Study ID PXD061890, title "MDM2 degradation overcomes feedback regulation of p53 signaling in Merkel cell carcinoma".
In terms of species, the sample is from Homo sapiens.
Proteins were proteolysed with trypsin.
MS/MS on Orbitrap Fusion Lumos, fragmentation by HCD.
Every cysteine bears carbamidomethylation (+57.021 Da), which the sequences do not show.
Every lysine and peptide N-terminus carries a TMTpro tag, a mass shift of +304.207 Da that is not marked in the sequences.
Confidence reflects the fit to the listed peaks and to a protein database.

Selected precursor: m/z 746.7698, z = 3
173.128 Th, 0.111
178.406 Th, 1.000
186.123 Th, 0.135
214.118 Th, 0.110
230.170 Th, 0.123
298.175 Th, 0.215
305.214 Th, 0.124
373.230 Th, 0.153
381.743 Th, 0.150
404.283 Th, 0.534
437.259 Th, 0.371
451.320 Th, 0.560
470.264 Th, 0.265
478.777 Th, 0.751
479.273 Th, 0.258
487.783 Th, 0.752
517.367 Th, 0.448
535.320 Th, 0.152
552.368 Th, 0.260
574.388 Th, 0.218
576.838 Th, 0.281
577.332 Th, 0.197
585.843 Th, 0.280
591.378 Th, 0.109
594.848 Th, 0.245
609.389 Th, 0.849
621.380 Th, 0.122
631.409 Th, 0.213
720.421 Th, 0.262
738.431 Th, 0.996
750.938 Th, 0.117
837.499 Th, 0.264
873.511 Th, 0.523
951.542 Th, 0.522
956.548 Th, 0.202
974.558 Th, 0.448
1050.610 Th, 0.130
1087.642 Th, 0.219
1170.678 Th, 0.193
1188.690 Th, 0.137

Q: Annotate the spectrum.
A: {"738.431": "y(4)", "609.389": "y(3)", "451.320": "y(1)", "404.283": "b(1)", "873.511": "b(6)", "951.542": "y(6)", "517.367": "b(2)", "974.558": "b(7)", "837.499": "y(5)", "720.421": "y(4)-H2O", "552.368": "y(2)", "1087.642": "b(8)", "574.388": "b(3)", "631.409": "b(4)", "956.548": "b(7)-H2O", "1170.678": "b(9)-H2O", "1188.690": "b(9)", "186.123": "internal VN-CO", "1050.610": "y(7)", "305.214": "cleaved tag", "214.118": "internal VN", "591.378": "y(3)-H2O"}

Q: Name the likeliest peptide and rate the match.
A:
1) VLGGNQTLTVNVEGTK [0.99]

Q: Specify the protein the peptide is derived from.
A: Nucleoporin p54 (NUP54, Q7Z3B4), residues 216 to 231.

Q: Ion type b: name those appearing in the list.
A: b1, b2, b3, b4, b6, b7, b8 and b9.

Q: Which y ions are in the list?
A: y1, y2, y3, y4, y5, y6 and y7.